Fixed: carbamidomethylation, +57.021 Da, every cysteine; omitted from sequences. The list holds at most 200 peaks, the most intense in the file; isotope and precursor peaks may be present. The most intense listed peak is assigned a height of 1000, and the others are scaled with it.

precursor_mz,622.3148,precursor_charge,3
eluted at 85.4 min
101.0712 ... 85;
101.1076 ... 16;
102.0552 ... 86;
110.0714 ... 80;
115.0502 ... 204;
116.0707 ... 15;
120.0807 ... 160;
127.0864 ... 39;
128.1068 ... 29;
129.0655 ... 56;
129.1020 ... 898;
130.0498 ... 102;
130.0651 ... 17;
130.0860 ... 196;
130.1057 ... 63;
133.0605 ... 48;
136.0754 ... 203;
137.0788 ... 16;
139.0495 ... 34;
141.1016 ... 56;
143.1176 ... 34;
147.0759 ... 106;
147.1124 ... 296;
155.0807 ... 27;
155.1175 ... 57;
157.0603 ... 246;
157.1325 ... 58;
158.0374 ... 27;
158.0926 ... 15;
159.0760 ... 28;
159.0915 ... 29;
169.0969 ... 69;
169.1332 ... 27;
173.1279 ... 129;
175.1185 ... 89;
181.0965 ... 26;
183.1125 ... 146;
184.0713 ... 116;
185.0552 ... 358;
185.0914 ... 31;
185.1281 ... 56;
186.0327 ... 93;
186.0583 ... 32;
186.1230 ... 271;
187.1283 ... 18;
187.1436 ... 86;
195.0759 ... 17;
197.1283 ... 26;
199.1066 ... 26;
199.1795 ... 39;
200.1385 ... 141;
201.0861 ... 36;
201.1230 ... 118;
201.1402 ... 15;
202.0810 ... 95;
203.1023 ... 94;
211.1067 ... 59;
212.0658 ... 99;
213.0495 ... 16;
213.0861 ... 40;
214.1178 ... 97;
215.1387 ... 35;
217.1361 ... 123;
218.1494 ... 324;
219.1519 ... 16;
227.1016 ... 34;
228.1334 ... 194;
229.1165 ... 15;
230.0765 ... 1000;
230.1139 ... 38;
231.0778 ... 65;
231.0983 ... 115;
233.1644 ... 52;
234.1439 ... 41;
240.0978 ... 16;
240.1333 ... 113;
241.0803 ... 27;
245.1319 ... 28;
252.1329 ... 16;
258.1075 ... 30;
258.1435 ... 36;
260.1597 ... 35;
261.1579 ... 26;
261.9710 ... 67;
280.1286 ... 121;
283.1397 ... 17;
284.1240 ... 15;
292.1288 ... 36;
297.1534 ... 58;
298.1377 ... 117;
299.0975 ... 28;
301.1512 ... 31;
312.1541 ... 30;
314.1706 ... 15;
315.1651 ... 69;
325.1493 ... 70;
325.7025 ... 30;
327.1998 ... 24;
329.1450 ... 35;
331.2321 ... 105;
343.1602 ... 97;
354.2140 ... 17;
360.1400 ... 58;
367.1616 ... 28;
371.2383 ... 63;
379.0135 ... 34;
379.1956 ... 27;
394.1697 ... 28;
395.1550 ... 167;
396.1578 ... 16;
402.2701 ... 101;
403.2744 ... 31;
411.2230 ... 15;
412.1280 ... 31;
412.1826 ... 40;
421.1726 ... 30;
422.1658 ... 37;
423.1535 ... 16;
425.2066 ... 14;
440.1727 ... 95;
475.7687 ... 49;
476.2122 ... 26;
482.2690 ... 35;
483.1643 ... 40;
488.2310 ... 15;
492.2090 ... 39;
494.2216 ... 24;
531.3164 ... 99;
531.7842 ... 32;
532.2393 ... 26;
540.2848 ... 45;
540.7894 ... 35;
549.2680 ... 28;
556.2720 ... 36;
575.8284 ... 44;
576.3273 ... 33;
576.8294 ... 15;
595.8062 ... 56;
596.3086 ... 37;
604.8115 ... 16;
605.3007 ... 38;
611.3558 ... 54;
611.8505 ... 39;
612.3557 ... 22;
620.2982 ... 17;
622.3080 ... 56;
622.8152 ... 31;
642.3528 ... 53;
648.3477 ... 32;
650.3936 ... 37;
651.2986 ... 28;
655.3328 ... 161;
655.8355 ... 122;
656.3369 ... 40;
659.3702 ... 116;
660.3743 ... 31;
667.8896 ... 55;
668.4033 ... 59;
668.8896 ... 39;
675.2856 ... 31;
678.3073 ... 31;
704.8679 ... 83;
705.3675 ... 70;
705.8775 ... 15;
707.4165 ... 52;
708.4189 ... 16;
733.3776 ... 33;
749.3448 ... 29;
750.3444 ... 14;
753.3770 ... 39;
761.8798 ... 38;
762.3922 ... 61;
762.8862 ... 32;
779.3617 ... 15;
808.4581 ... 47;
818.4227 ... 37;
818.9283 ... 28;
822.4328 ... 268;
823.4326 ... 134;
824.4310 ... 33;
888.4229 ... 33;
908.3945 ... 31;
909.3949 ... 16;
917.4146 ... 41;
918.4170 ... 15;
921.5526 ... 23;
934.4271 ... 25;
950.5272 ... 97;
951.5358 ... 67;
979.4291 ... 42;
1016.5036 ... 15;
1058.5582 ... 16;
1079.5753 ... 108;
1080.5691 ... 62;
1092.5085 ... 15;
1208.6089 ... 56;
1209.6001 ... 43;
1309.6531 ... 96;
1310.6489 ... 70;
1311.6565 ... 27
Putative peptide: NN[Deamidated]LNVTEEKYQEALAK
Confidence in the match: 75%
Close rivals: N[Deamidated]NLNVTEEKYQEALAK, probability 25%
These differ only in where the modification sits.
Organism: Homo sapiens; Observed mass: 1863.923 Da
Peak annotations for the leading candidate: 147.1124 y1; 218.1494 y2; 331.2321 y3; 402.2701 y4; 531.3164 y5; 659.3702 y6; 822.4328 y7; 950.5272 y8; 475.7687 y8^2+; 1079.5753 y9; 540.2848 y9^2+; 1208.6089 y10; 604.8115 y10^2+; 1309.6531 y11; 655.3328 y11^2+; 704.8679 y12^2+; 818.4227 y14^2+; 230.0765 b2; 343.1602 b3; 556.2720 b5; 129.1020 y1-18; 130.0860 y1-17; 200.1385 y2-18; 201.1230 y2-17; 595.8062 y10-18^2+; 753.3770 y13-17^2+; 212.0658 b2-18; 213.0495 b2-17; 325.1493 b3-18; 440.1727 b4-17; 202.0810 a2; 315.1651 a3; 622.3080 precursor^3+; 314.1706 internal-EAL; 327.1998 internal-LNV; 329.1450 internal-QEA; 360.1400 internal-TEE; 421.1726 internal-YQE; 488.2310 internal-TEEK; 492.2090 internal-YQEA; 549.2680 internal-EKYQ; 101.0712 imm. Q; 101.1076 imm. K; 102.0552 imm. E; 136.0754 imm. Y; 137.0788 imm. Y isotope; 201.1402 y2-18 isotope; 219.1519 y2 isotope; 231.0778 b2 isotope; 403.2744 y4 isotope; 540.7894 y9^2+ isotope; 596.3086 y10-18^2+ isotope; 655.8355 y11^2+ isotope; 656.3369 y11^2+ 2nd isotope; 660.3743 y6 isotope; 705.3675 y12^2+ isotope; 818.9283 y14^2+ isotope; 823.4326 y7 isotope; 824.4310 y7 2nd isotope; 951.5358 y8 isotope; 1080.5691 y9 isotope; 1310.6489 y11 isotope; 1311.6565 y11 2nd isotope

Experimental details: Derived from Homo sapiens. Recorded for this sample: material: peripheral blood mononuclear cells; treatment: inflammatory stimulation plus dexamethasone; extract: cytoplasmic proteins. The data were collected using HCD fragmentation.